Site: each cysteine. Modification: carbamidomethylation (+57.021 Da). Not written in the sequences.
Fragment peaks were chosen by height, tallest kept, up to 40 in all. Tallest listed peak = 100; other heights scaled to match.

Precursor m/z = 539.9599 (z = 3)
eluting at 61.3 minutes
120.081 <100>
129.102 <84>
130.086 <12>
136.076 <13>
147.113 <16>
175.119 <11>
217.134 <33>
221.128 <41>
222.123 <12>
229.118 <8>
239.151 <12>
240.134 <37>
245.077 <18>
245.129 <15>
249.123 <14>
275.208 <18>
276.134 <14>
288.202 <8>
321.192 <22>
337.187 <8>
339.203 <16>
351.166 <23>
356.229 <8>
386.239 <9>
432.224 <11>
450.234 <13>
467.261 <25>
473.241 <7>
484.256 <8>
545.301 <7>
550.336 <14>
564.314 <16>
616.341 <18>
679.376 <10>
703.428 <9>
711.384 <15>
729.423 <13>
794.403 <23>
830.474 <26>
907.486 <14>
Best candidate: (-17.03)-QKVQPFLDEFQKK
Est. probability: 99%
Calculated monoisotopic mass: 1616.8562 Da | Backbone bonds with an ion: 10 of 12 | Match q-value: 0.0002 | Precursor neutral mass: 1616.858 Da
Assignments: y1 = 147.113, y2 = 275.208, y4 = 550.336, y5 = 679.376, y6 = 794.403, y7 = 907.486, b2 = 240.134, b3 = 339.203, b4 = 467.261, b5 = 564.314, b6 = 711.384, y1-H2O = 129.102, y1-NH3 = 130.086, y3-NH3 = 386.239, b2-H2O = 222.123, b3-H2O = 321.192, b4-NH3 = 450.234, int(PF-CO) = 217.134, int(LD) = 229.118, int(DE) = 245.077, int(PF) = 245.129, int(FQ) = 276.134, int(KVQ) = 356.229, int(PFLD) = 473.241, Imm-F = 120.081

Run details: Cleaved with trypsin. The measurements were made on Q Exactive.